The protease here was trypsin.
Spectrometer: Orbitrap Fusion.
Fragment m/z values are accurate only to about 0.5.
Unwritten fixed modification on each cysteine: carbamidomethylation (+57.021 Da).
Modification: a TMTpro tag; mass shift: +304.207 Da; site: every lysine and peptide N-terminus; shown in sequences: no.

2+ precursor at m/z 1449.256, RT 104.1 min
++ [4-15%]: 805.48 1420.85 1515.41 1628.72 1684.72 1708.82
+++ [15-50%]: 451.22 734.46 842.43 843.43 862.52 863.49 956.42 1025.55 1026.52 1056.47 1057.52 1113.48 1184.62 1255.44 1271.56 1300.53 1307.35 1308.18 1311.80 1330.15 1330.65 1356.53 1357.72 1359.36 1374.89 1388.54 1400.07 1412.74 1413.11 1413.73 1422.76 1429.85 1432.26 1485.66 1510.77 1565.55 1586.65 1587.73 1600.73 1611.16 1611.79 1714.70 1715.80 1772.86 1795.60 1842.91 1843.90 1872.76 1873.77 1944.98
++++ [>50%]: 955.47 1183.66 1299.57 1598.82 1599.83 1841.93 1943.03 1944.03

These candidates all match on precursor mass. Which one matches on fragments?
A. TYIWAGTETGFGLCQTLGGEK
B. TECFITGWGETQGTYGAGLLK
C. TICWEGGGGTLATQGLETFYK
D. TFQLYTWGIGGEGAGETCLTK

Select B (TECFITGWGETQGTYGAGLLK).

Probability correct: 99%
Interpreted peaks:
1598.82 y_13
1599.83 y_13 13C
1944.03 y_16 13C
1943.03 y_16
955.47 b_5
1299.57 b_8
1841.93 y_15
1183.66 y_9
1056.47 b_6
1842.91 y_15 13C
1714.70 b_12
1300.53 b_8 13C
842.43 b_4
1485.66 b_10
1271.56 a_8
956.42 b_5 13C
1872.76 b_14
862.52 y_6
1025.55 y_7
734.46 y_4
1184.62 y_9 13C
1057.52 b_6 13C
1586.65 b_11
1715.80 b_12 13C
1412.74 y_11
1113.48 b_7
1026.52 y_7 13C
863.49 y_6 13C
1587.73 b_11 13C
1873.77 b_14 13C
843.43 b_4 13C
1311.80 y_10
451.22 y_1
1356.53 b_9
805.48 y_5